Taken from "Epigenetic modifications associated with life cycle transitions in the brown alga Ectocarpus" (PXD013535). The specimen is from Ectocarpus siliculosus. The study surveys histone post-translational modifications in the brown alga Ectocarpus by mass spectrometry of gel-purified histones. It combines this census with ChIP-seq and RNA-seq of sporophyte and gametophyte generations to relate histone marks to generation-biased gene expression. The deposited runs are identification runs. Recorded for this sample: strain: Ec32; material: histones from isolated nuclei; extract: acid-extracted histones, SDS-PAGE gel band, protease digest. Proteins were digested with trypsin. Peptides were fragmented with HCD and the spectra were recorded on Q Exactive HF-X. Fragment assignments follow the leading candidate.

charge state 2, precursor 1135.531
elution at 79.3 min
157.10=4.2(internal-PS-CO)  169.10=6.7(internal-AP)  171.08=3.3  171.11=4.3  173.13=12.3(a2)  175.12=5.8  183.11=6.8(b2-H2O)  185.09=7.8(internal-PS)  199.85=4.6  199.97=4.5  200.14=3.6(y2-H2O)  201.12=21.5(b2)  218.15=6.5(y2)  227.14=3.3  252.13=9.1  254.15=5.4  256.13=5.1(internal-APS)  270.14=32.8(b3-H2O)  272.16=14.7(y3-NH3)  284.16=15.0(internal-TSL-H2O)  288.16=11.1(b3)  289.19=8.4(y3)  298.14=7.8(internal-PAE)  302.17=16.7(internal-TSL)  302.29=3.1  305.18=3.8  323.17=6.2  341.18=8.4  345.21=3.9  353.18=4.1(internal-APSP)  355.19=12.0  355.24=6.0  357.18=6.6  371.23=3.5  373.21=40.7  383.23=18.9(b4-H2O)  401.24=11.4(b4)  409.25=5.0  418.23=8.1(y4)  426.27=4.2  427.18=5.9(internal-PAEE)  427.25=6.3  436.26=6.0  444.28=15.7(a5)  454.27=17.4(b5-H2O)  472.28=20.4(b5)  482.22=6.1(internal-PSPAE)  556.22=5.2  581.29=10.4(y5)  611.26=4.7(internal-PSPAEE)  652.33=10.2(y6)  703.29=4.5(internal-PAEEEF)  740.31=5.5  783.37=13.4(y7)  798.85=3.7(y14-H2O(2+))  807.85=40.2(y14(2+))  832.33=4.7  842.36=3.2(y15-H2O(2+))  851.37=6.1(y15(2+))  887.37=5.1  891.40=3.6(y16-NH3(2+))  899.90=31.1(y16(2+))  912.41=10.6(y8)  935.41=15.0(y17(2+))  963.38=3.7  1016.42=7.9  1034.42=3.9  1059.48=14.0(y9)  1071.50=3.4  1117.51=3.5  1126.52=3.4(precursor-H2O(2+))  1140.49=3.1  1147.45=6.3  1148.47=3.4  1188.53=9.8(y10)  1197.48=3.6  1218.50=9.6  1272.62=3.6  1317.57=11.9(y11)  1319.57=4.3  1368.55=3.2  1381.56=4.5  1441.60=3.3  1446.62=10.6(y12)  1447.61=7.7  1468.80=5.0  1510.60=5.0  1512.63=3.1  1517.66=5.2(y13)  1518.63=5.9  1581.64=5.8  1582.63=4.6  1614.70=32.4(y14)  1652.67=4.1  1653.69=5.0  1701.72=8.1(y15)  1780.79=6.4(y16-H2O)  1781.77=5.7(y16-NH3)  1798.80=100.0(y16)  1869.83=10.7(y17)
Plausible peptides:
#1 VTSLAPSPAEEEFEMAYEAAK	0.99
Modifications: none; Cleavages seen: 18 of 20; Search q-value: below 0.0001; Source protein: K Homology domain-containing protein (Esi_0037_0044, D8LLL1); Residues: 172-192; Taxon: Ectocarpus siliculosus; Neutral mass: 2269.047 Da; Residues the ladder does not order: V1-T2, A20-K21